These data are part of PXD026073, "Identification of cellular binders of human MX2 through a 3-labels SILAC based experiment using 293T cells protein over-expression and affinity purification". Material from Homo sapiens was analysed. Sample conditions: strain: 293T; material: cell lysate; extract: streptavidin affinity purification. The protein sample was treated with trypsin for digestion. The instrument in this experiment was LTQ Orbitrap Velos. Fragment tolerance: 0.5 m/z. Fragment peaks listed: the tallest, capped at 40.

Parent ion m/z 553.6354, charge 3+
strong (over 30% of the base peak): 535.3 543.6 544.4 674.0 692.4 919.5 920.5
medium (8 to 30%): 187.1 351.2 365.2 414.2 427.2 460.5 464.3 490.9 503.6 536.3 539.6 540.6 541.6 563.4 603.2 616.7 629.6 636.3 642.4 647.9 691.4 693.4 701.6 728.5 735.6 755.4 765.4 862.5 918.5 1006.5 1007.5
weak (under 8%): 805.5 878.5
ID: GQAAVQQLQAEGLSPR(+6), probability 0.50; alternatively another sequence or form, probability 0.50
Precursor neutral mass: 1657.884 Da
Matched peaks: 365.2 [y_3], 427.2 [b_5], 535.3 [y_5], 536.3 [y_5 isotope], 616.7 [y_11 2+], 647.9 [b_13 2+], 691.4 [b_14 2+], 728.5 [y_14-H2O 2+], 735.6 [y_7]